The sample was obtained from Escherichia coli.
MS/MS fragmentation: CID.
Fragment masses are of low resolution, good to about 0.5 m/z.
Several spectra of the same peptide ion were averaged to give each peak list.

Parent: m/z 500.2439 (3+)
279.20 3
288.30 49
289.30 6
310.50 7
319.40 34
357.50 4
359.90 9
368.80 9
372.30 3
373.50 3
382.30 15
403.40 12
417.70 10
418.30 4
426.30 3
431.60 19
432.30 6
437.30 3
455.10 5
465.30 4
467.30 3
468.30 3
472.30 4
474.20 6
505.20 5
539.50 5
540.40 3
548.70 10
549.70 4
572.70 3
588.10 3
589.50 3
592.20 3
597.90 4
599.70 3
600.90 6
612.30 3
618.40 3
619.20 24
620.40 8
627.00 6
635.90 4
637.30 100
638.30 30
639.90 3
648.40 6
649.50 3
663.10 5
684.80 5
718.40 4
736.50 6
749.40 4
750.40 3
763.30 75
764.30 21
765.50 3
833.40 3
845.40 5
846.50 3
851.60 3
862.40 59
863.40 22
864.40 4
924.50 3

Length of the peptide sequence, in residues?
12 residues in total.

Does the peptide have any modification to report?
Negative.

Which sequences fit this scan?
IDQQYDVFSDIR
Confidence in the match: very strong

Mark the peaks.
288.30	y2
403.40	y3
637.30	y5
319.40	y5^2
736.50	y6
368.80	y6^2
851.60	y7
648.40	b5
763.30	b6
382.30	b6^2
862.40	b7
431.60	b7^2
548.70	b9^2
359.90	y6-H2O^2
417.70	y7-H2O^2 or y7-NH3^2
638.30	y5 isotope
649.50	b5 isotope
764.30	b6 isotope
863.40	b7 isotope

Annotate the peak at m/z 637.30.
Peak at m/z 637.30, assigned y5: the last 5 residues (FSDIR), charge 1+.

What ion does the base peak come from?
That's y5 at m/z 637.30, in other words the last 5 residues (FSDIR), charge 1+.

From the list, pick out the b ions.
b5, b6, b7 and b9.

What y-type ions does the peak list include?
y2, y3, y5, y6 and y7.